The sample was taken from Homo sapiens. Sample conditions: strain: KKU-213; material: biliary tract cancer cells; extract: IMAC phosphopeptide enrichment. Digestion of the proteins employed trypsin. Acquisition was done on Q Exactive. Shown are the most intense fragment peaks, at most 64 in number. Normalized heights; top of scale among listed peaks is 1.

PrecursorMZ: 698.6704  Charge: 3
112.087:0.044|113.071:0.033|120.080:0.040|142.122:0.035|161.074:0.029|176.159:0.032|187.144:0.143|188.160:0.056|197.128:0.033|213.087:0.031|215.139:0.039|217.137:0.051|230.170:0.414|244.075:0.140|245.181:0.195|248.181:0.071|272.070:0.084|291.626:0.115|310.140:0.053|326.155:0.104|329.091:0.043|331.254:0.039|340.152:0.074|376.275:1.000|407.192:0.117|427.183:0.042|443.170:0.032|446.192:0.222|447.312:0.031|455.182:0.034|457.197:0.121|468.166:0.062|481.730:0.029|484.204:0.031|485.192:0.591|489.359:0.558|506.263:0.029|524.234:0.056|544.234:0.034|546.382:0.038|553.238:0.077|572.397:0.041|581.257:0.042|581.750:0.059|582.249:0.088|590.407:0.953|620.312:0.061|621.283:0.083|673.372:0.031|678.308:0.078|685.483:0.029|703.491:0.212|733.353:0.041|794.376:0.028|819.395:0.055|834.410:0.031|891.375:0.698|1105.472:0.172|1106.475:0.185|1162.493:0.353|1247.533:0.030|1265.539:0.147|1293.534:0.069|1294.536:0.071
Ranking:
#1 [Acetyl]-S[Phospho]C[Carbamidomethyl]GRPPPDVDGMITLK[TMT6plex] [99%]
PTMs: acetylation on the N-terminus, phosphorylation on S1, carbamidomethylation on C2 and a TMT 6/10/11-plex tag on K16 | Formula: C83[13C]4H146N22[15N]O30PS2 | Precursor error: +0.2 ppm | Explained intensity: 82% | Protein match: Serine/arginine-rich splicing factor 8 (SRSF8, Q9BRL6) | Residues: 2-17 | Protein's organism: Homo sapiens | Precursor neutral mass: 2092.989 Da | Stretches of unproven order: S1-M12
Peak identities: 376.275: y1, 590.407: y3, 891.375: b8-H3PO4, 485.192: b4-H3PO4, 489.359: y2, 230.170: tag ion, 1162.493: b11-H3PO4, 446.192: b8-H3PO4^2, 703.491: y4, 245.181: y2^2, 1106.475: b10-H3PO4 isotope, 1105.472: b10-H3PO4, 187.144: internal-IT-CO, 407.192: internal-PPPD, 291.626: b5-H3PO4^2, 582.249: b5-H3PO4, 272.070: b2-H3PO4, 621.283: internal-PPPDVD, 553.238: b10-H3PO4^2, 340.152: b6-H3PO4^2, 1294.536: b12-H3PO4 isotope, 1293.534: b12-H3PO4, 581.750: b11-H3PO4^2, 524.234: internal-PPDVD, 310.140: internal-PPD, 112.087: Imm-R-NH3, 329.091: b3-H3PO4, 581.257: internal-PPDVDG, 427.183: internal-PDVD, 572.397: y3-H2O, 215.139: internal-IT, 197.128: internal-IT-H2O, 484.204: internal-PDVDG, 213.087: internal-PD, 685.483: y4-H2O, 506.263: internal-PPPDV